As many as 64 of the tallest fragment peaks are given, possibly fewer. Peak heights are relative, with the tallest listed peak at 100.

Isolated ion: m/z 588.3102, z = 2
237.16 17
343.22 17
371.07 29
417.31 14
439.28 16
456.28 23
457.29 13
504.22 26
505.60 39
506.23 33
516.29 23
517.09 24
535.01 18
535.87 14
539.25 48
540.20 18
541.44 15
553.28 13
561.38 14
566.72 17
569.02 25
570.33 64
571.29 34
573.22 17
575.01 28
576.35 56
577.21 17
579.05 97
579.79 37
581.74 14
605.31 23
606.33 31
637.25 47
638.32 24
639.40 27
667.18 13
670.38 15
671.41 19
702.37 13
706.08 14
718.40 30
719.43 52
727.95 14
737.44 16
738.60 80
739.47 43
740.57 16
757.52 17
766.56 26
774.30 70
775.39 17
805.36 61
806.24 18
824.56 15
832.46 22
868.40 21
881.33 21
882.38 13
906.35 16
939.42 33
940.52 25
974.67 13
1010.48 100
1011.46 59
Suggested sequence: LGVTPAPTMAAF
ID confidence: confident
Not ruled out: none
Mods: none
Mass error: +0.2 ppm
Cleavages seen: 8 of 11
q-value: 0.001
Protein match: Subtilisin-like protease SBT1.7 (KP509_16G007400, A0A8T2SYH5)
Protein positions: 491-502
Precursor neutral mass: 1174.606 Da
Cleavage: one end was not made by the enzyme
Residues whose order the peaks leave open: L1-V3, P5-A6
Peak identities: y2 237.16 | a4 343.22 | b4 371.07 | y4 439.28 | b6 539.25 | y5 540.20 | precursor-H2O++ 579.05 | y6 637.25 | y6 M+1 638.32 | b8 737.44 | y8 805.36 | y8 M+1 806.24 | b9 868.40 | y9 906.35 | b10 939.42 | b10 M+1 940.52 | b11 1010.48 | b11 M+1 1011.46

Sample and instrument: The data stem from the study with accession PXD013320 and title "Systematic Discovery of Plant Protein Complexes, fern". Species: Ceratopteris richardii. Sample conditions: run type: fraction series; material: frond extract; extract: native extract, size exclusion chromatography. Protease for the digest: trypsin. Data were collected on Orbitrap Fusion. Fragments were measured at unit resolution, so match them within 0.5 m/z.